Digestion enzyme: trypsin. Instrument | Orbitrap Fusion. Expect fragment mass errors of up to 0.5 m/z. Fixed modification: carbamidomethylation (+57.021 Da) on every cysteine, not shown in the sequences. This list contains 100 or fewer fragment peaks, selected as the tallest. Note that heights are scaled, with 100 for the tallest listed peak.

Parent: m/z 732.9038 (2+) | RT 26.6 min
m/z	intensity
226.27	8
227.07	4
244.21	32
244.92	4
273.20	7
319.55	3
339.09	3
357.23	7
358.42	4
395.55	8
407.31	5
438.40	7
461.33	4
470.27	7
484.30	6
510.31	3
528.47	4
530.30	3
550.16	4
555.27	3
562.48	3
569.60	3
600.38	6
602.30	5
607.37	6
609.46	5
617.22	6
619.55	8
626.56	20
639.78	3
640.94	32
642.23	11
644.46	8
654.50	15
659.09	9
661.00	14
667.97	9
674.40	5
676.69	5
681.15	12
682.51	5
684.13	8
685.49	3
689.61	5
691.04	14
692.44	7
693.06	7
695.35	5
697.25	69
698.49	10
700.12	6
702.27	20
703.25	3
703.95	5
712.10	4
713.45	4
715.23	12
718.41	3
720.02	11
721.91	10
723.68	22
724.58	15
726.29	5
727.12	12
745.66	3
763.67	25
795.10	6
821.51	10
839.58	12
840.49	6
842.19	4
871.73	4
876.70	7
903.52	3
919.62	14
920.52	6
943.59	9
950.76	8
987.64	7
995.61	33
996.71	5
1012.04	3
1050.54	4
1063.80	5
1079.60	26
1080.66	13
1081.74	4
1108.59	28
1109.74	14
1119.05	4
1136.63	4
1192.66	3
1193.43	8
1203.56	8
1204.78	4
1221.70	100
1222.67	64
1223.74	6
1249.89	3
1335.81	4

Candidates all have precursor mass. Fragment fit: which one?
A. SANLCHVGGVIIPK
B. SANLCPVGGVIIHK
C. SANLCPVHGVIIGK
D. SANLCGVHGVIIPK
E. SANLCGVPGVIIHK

SANLCGVHGVIIPK, candidate D.

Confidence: 99%
Assigned peaks: 1221.70 is b12; 1222.67 is b12 13C; 995.61 is b10; 244.21 is y2; 1108.59 is b11; 1079.60 is y10; 763.67 is y7; 626.56 is y6; 702.27 is b7; 1109.74 is b11 13C; 919.62 is y9; 1080.66 is y10 13C; 839.58 is b8; 821.51 is b8-H2O; 1203.56 is b12-H2O; 226.27 is y2-H2O; 273.20 is b3; 470.27 is y4; 357.23 is y3; 840.49 is b8 13C; 920.52 is y9 13C; 609.46 is y6-NH3; 996.71 is b10 13C; 703.25 is b7 13C; 1192.66 is y11; 685.49 is b7-NH3; 569.60 is y5